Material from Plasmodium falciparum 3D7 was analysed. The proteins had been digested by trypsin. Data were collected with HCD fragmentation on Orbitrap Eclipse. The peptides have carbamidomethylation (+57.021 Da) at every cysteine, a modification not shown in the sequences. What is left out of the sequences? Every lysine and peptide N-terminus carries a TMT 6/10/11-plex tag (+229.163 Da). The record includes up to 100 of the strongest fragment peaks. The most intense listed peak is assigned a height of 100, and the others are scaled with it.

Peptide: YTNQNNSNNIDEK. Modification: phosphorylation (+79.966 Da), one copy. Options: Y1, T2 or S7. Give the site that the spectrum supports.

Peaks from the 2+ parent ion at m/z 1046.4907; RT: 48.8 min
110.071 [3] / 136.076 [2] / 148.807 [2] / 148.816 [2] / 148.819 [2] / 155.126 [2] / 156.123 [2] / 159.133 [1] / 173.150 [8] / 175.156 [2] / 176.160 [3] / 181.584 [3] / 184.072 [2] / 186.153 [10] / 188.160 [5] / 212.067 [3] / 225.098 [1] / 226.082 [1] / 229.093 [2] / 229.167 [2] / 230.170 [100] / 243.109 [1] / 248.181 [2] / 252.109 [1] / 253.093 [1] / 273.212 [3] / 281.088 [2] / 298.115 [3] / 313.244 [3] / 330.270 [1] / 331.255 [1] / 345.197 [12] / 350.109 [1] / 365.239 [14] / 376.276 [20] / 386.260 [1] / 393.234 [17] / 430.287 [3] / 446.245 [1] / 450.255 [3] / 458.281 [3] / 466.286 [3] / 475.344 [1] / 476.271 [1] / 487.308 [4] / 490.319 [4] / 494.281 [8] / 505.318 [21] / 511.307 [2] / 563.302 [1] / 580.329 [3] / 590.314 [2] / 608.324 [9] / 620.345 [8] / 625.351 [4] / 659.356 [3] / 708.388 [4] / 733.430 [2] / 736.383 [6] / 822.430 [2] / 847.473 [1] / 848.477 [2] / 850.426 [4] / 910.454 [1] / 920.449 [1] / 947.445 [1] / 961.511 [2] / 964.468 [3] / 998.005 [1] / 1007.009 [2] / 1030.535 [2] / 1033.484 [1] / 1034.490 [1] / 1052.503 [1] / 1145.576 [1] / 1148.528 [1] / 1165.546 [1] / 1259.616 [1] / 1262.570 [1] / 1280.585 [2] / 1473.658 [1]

With the modification at S7, the peptide reads YTNQNNS[+79.9663]NNIDEK. For b2 at 494.281, b3 at 608.324 and b4 at 736.383, S7 gives a match and placement on T2 gives none. Take b1 at 393.234, b2 at 494.281 and b3 at 608.324: this evidence fits S7 and not Y1.

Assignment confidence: 99%
Peak assignments: immonium Y = 136.08 | tag ion = 230.17 | a1 = 365.24 | y1 = 376.28 | b1 = 393.23 | a2 = 466.29 | b2-H2O = 476.27 | y2-H2O = 487.31 | b2 = 494.28 | y2 = 505.32 | a3 = 580.33 | b3-H2O = 590.31 | b3 = 608.32 | y3 = 620.35 | a4 = 708.39 | y4 = 733.43 | b4 = 736.38 | a5 = 822.43 | y5 = 847.47 | b5 = 850.43 | b6-NH3 = 947.45 | y6 = 961.51 | b6 = 964.47 | y7-H3PO4 = 1030.54 | b7-H3PO4 = 1033.48